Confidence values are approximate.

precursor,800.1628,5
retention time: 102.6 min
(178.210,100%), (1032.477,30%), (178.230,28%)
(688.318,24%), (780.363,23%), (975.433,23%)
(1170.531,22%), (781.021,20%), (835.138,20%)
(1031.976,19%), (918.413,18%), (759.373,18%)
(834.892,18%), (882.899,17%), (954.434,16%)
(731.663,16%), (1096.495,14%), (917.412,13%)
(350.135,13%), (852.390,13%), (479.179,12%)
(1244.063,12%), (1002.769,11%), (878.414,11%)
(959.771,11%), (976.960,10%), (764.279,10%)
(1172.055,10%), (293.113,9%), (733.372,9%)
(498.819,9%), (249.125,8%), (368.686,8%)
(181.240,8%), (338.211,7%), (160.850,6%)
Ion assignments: y17²⁺ iso1 = 1032.477, y17³⁺ = 688.318, y19³⁺ = 780.363, y16²⁺ = 975.433, y17²⁺ = 1031.976, y12²⁺ = 759.373, y18²⁺ = 1096.495, b3 = 350.135, b4 = 479.179, y21³⁺ = 878.414
Top candidate: ADYEIASK[+114.0429]EQDFFFELDAMDHLQSFIADC[+57.0215]DRR
Estimated confidence: 90%
Mods: a diglycine remnant of ubiquitin on K8 and carbamidomethylation on C29
Monoisotopic mass: 3995.7731 Da
Matched intensity: 30%
Bonds covered: 8 of 31
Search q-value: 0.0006
Protein: Putative RNA-binding protein Luc7-like 2 (LUC7L2, Q9Y383)
Position in protein: 69-100
Species: Homo sapiens
Precursor neutral mass: 3995.778 Da

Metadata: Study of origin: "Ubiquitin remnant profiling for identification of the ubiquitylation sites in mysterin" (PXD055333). Species sampled: Homo sapiens. Sample conditions: strain: HEK293T; material: cells; genotype: mysterin RING finger mutant (H4014N) overexpression; extract: K-ε-GG ubiquitin remnant peptide enrichment. Enzyme used for proteolysis: trypsin. Instrument used: Orbitrap Fusion Lumos. Fragmentation used: HCD.